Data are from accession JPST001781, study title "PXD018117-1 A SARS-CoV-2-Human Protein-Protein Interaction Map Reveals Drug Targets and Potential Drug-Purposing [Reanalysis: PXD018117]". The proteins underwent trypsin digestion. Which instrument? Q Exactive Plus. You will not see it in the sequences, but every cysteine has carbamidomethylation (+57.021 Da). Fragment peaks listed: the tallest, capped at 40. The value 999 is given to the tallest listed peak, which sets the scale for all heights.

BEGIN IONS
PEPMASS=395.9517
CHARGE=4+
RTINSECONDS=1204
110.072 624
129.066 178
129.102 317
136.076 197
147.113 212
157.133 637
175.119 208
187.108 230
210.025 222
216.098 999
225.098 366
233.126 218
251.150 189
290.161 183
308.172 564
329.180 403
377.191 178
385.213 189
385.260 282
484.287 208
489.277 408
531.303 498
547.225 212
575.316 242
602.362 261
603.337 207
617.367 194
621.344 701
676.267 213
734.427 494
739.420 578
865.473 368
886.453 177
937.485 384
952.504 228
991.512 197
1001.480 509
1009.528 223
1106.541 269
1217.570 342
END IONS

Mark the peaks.
| m/z | ion |
|---|---|
| 110.072 | Imm-H |
| 129.102 | y(1)-H2O |
| 147.113 | y(1) |
| 216.098 | b(2) |
| 329.180 | b(3) |
| 385.213 | y(3) |
| 484.287 | y(4) |
| 603.337 | y(5)-H2O |
| 621.344 | y(5) |
| 734.427 | y(6) |
| 865.473 | y(7) |
| 952.504 | y(8) |
| 991.512 | y(9)-H2O |
| 1009.528 | y(9) |
| 1106.541 | y(10)-H2O |

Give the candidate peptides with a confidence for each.
TNIQDGSMLHVTHK
How sure: near certain
Probable second peptide in the scan: AIDM[Oxidation]HISNLR, 3+, precursor 395.87. Ions: y(1) 175.119, y(4) 489.277, y(5) 602.362, y(6) 739.420, y(7) 886.453, y(8) 1001.480